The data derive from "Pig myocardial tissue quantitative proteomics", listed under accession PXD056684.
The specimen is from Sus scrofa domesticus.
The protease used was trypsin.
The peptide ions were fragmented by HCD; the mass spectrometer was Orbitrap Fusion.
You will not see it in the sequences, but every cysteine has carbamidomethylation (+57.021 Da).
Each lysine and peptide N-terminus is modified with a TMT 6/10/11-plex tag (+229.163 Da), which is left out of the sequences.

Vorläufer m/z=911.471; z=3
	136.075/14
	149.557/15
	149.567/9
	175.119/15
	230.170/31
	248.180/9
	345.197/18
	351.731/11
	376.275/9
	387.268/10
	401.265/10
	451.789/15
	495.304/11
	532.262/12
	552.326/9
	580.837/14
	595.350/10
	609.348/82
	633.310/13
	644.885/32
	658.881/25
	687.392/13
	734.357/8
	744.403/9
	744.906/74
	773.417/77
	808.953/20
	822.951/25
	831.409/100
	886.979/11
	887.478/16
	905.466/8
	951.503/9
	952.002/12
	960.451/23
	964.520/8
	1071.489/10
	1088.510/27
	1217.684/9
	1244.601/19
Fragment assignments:
ion	m/z
y1 +R	175.119
y4 +GNW	532.262
y5 +T	633.310
y6 +T	734.357
y7 +P	831.409
y8 +E	960.451
y9 +Q	1088.510
y11 +GV	1244.601
b1 +D	345.197
b2++ +K	351.731
b3++ +V	401.265
b4++ +T	451.789
b5++ +S	495.304
b7++ +GG	552.326
b8++ +G	580.837
b9 +G	1217.684
b9++	609.348
b10++ +V	658.881
b11++ +G	687.392
b12++ +D	744.906
b13++ +G	773.417
b14++ +V	822.951
b15++ +Q	886.979
b16++ +E	951.503
y9-NH3	1071.489
precursor-H2O+++	905.466
cleaved tag	230.170
b15++ 13C	887.478
b16++ 13C	952.002
Possible sequences:
* DKVTSGGGGVGDGVQEPTTGNWR - 99%
Modifications: only the fixed ones; Formula: C110[13C]8H188N32[15N]2O40; Calculated monoisotopic mass: 2731.3931 Da; Share of listed intensity explained: 83%; Bonds covered: 19 of 22; Organism: Sus scrofa